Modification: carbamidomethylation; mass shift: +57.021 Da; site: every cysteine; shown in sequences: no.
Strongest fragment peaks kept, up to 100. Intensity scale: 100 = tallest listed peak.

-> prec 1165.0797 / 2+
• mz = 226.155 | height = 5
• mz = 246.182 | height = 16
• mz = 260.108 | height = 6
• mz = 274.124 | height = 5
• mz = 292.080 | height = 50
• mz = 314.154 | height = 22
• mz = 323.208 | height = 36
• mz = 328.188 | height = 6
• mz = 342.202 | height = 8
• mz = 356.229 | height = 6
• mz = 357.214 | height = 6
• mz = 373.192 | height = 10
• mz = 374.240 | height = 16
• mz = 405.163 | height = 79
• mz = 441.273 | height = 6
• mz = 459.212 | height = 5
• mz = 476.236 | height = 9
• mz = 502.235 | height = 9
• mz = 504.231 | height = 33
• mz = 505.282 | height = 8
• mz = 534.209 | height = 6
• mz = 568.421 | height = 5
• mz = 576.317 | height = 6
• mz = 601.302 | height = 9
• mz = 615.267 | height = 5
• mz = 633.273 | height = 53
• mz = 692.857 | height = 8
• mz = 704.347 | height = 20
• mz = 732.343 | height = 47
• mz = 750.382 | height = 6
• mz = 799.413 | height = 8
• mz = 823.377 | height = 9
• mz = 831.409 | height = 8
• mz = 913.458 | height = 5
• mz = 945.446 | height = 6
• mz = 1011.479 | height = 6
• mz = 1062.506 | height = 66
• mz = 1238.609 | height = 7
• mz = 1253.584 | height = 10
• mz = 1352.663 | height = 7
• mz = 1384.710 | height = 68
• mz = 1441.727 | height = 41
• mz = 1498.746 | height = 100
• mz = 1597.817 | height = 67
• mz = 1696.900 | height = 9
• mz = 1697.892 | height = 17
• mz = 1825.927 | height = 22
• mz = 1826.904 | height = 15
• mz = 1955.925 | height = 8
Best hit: MCLVEVVGGPPKPAASCAMQVK
P(correct): 0.99
Alternatives: nothing close
Modifications: only the fixed ones
Theoretical neutral mass: 2328.1462 Da
Explained intensity: 90%
Bond coverage: 14 of 21
Residues whose order the peaks leave open: M1-C2, P10-K12, P13-A15, S16-C17, V21-K22
Peak labels:
int. PK	226.155
y2+	246.182
int. MQ	260.108
int. CL	274.124
b2+	292.080
int. PPK	323.208
int. VEV	328.188
int. LVE	342.202
y3-H2O+	356.229
y3-NH3+	357.214
int. CLV	373.192
y3+	374.240
b3+	405.163
int. LVEV	441.273
a4+	476.236
int. CLVE	502.235
b4+	504.231
y4+	505.282
y5+	576.317
b5-H2O+	615.267
b5+	633.273
y13++	692.857
a6+	704.347
b6+	732.343
y16++	799.413
y7+	823.377
b7+	831.409
b9+	945.446
y10+	1062.506
y13+	1384.710
y14+	1441.727
y15+	1498.746
y16+	1597.817
y17+	1696.900
y17+ M+1	1697.892
y18+	1825.927
b19+	1955.925

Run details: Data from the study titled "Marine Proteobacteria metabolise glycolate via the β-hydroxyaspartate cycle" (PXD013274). In terms of species, the sample is from Paracoccus denitrificans PD1222. Mid-exponential cells in minimal medium with succinate or glycolate; SDS lysis with heat and sonication, TCEP reduction, iodoacetamide alkylation, SP3 cleanup, trypsin digestion, C18 desalting; LC-MS/MS on Q Exactive. Conditions of this sample: strain: PD1222; material: cells; time: mid-exponential phase; extract: SDS lysate, tryptic peptides (SP3). Proteins were digested with trypsin. The instrument was Q Exactive.